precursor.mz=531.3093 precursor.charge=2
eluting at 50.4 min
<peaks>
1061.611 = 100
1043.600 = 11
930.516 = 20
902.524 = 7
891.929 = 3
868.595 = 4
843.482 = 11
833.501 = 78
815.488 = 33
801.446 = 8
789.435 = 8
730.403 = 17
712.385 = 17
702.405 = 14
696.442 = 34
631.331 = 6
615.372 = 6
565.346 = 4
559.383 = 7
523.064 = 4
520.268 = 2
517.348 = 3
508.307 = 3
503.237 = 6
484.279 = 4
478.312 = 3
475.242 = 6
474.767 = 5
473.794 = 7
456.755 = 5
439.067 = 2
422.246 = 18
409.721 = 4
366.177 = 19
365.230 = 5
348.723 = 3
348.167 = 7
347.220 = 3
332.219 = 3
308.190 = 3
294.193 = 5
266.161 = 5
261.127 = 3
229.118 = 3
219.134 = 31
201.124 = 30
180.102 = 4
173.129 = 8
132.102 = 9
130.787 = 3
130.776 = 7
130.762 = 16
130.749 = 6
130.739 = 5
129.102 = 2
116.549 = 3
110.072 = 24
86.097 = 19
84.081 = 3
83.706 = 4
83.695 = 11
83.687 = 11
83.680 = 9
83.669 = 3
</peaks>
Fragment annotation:
y1 +L 132.102
y2 +S 219.134
y3 +L 332.219
y5 +KV 559.383
y6 +H 696.442
y6++ 348.723
y7 +H 833.501
y8++ +I 473.794
b2 +DI 229.118
b3 +H 366.177
b4 +H 503.237
b5 +K 631.331
b6 +V 730.403
b7 +L 843.482
b7++ 422.246
b8 +S 930.516
y7-H2O 815.488
b3-H2O 348.167
b6-H2O 712.385
b8-H2O++ 456.755
a2 201.124
a4 475.242
a6 702.405
a8 902.524
p 1061.611
int. HK 266.161
int. HKV 365.230
int. HKVL 478.312
immonium K-NH3 84.081
immonium L/I 86.097
immonium H 110.072
Peptide: DIHHKVLSL 99%
Precursor error: +1.1 ppm
Explained intensity: 76%
Species: Homo sapiens
Precursor neutral mass: 1060.604 Da

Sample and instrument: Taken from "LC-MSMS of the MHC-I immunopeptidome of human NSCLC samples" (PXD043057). organism=Homo sapiens. Conditions of this sample: material: lung tumor tissue; clinical group: non-small cell lung carcinoma; extract: MHC class I immunoprecipitation (W6/32), eluted peptides. Keep in mind that nobody digested this sample with a protease before measuring it. The instrument in this experiment was orbitrap.